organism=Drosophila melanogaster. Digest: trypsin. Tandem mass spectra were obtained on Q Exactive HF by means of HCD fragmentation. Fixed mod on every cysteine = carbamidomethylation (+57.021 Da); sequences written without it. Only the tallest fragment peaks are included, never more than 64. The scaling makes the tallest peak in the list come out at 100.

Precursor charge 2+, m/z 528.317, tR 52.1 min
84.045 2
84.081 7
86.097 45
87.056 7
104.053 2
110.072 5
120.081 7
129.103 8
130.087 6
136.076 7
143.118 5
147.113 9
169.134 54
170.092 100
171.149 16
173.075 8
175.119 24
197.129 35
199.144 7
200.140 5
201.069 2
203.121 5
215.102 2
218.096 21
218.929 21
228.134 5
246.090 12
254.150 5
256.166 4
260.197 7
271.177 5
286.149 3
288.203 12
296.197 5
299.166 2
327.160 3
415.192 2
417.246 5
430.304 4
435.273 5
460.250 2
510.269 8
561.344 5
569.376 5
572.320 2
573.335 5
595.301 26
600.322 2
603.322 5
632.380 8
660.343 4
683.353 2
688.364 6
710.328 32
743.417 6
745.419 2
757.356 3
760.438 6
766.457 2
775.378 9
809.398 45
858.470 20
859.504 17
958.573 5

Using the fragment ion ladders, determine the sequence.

Precursor at m/z 528.317 and 2+, hence neutral mass 1054.619 Da.

From a start of water plus a proton (19.018), the y ions read from the C-terminal end:
y1 147.113: +128.095 = K
y2 260.197: +113.084 = L/I
y4 430.304: +170.107 = a gap, perhaps A + V, or G + L/I
y5 561.344: +131.040 = M
y6 632.380: +71.036 = A
y7 760.438: +128.058 = Q
y8 859.504: +99.066 = V
y9 958.573: +99.069 = V
MH+ - last y ion: 97.05 = P

From the N-terminus, the b series, with one proton (1.007) as its origin:
b2 197.129: +196.122 = a gap, perhaps P + V
b3 296.197: +99.068 = V
b? 683.353: +387.156 = a gap of unknown composition
Last b ion to whole peptide (MH+, less water): 354.26 = a gap of unknown composition

From b 683.353, y 430.304 and the neutral mass: 57.02 = G
From b 683.353, y 260.197 and the neutral mass: 113.08 = L/I

The sequence assigned to this spectrum is PVVQAMGILK, and its computed mass is 1054.621 Da. Telling L from I takes more than these masses.

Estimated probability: 99%
Labelled peaks: 147.113 y1, 260.197 y2, 430.304 y4, 561.344 y5, 632.380 y6, 760.438 y7, 859.504 y8, 958.573 y9, 197.129 b2, 296.197 b3, 683.353 b7, 129.103 y1-H2O, 130.087 y1-NH3, 743.417 y7-NH3, 169.134 a2, 84.045 immonium Q-NH3, 84.081 immonium K-NH3, 86.097 immonium L/I, 104.053 immonium M